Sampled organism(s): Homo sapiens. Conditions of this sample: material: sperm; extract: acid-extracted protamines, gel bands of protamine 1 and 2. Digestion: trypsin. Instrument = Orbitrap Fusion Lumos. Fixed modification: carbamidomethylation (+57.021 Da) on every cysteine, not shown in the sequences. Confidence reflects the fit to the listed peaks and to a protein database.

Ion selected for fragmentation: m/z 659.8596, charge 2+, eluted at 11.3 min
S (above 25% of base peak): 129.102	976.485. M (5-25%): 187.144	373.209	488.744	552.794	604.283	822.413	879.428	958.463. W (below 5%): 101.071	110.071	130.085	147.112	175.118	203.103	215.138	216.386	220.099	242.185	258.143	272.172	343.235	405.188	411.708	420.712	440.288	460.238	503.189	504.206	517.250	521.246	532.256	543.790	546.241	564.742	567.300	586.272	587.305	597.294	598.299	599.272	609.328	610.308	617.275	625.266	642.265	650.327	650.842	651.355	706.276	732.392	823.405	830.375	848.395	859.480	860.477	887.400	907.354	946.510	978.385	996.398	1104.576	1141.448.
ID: TLKPGPGAHSPEK
Assignment confidence: confident
Modified residues: none | Chemical formula: C58H95N17O18 | Theoretical neutral mass: 1317.7041 Da | Intensity explained: 80% | Bonds covered: 9 of 12 | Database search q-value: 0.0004 | Species: Homo sapiens | Neutral mass: 1317.705 Da | Order not fixed by the main ion series: P6-A8, P11-E12
Assigned peaks: [(110.071, "immonium H"), (129.102, "y1-H2O+"), (130.085, "y1-NH3+"), (147.112, "y1+"), (187.144, "a2+"), (215.138, "b2+"), (242.185, "internal LK"), (258.143, "y2-H2O+"), (343.235, "b3+"), (373.209, "y3+"), (411.708, "y8++"), (440.288, "b4+"), (460.238, "y4+"), (488.744, "y10++"), (517.250, "internal PGPGAH"), (543.790, "y11-H2O++"), (552.794, "y11++"), (597.294, "y5+"), (609.328, "y12++"), (650.327, "y6-H2O+"), (650.842, "prec-H2O++"), (651.355, "prec-NH3++"), (822.413, "y8+"), (859.480, "b9+"), (879.428, "y9+"), (946.510, "b10+"), (958.463, "y10-H2O+"), (976.485, "y10+"), (1104.576, "y11+")]